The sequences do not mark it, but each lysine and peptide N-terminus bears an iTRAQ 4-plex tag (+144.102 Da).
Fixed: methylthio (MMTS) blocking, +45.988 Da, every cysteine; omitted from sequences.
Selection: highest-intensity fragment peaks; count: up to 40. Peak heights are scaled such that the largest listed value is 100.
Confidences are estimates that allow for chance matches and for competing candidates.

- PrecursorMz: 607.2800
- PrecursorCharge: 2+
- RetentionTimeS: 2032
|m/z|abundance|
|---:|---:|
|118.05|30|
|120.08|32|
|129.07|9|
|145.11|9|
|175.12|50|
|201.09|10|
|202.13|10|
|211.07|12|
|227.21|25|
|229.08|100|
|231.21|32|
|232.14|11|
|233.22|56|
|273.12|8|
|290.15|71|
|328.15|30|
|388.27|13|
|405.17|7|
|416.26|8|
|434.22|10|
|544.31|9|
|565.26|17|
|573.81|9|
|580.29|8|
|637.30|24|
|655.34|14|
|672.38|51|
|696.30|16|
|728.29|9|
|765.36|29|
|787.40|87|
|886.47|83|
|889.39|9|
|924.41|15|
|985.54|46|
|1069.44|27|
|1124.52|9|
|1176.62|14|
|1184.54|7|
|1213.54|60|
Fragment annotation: 145.11 = cleaved tag, 175.12 = y1, 202.13 = b1, 273.12 = y2-NH3, 290.15 = y2, 405.17 = y3, 434.22 = b3, 565.26 = b4, 696.30 = b5, 924.41 = b7
Likeliest peptide: GMTMMLN[Deamidated]DR
Est. probability: 0.99
Mods: deamidation on N7
Formula: C45[13C]3H84N13[15N]O16S3
Theoretical neutral mass: 1212.5423 Da
Explained intensity: 20%
Bond coverage: 7 of 8
Measured neutral mass: 1212.545 Da
Order not fixed by the main ion series: M2-T3

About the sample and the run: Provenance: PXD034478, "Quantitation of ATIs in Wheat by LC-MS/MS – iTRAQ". Organisms in this study: Triticum aestivum and Triticum turgidum subsp. durum. Sample details: material: wholemeal flour (grain); extract: total extractable protein (50% 1-propanol, Tris-HCl, DTT), tryptic peptides; itraq mix: control cultivar (114, 116) and ATI-silenced line (115, 117). The proteins underwent trypsin digestion. Instrument = Q Exactive HF.